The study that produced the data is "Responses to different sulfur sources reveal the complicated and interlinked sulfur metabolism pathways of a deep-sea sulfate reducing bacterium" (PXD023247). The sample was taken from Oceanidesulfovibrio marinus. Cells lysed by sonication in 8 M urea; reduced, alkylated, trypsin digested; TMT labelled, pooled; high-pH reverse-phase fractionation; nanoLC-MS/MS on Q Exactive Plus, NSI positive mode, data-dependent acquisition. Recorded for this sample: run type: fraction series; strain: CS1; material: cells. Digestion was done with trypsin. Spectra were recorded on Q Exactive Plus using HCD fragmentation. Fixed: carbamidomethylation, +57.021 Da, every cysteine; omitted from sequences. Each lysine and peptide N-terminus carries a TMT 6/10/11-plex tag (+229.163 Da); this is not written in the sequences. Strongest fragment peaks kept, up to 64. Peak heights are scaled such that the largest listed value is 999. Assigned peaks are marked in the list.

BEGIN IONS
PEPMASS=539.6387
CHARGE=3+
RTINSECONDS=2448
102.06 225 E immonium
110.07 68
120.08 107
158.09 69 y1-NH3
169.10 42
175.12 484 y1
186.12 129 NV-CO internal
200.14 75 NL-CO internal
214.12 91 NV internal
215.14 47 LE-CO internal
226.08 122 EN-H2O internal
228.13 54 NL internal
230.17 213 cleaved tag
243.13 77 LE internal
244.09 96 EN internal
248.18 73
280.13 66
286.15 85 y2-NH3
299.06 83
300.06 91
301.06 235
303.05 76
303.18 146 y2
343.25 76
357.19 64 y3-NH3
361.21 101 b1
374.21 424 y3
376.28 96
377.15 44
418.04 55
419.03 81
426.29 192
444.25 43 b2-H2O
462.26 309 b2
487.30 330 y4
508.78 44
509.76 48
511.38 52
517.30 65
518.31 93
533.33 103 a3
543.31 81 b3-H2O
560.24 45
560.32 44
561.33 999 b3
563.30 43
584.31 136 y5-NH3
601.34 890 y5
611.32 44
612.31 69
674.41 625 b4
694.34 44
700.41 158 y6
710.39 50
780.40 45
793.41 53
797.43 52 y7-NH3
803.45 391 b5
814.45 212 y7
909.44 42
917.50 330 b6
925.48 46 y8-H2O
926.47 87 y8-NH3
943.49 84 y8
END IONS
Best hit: MTVLENVNLAQR, secure, 99%
Modified residues: only the fixed ones | Formula: C66[13C]4H122N19[15N]O21S | Matched intensity: 77% | Cleavages seen: 11 of 11 | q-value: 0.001 | Observed mass: 1615.894 Da | Residues the ladder does not order: none